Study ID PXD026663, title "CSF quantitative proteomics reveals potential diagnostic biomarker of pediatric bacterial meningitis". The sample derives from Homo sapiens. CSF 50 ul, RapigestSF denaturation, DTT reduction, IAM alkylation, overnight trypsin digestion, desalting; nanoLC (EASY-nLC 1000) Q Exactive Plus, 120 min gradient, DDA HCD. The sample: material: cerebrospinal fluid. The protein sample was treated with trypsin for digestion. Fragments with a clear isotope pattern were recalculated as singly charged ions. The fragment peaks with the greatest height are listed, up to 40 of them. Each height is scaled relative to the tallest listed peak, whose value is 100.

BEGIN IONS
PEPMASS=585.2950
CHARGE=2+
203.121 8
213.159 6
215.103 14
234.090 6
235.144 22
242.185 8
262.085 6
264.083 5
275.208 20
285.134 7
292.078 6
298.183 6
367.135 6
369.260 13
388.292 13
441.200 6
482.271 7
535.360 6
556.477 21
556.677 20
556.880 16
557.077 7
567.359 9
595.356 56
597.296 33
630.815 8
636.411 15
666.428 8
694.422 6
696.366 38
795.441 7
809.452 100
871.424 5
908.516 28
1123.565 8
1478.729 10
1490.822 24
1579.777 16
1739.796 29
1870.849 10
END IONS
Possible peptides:
1. TQMLVTTPEK and a sodium ion in place of a proton (+21.982 Da), position not fixed by the fragments - speculative
Neutral mass: 1168.575 Da
Labelled peaks:
597.296 → y5
696.366 → y6
809.452 → y7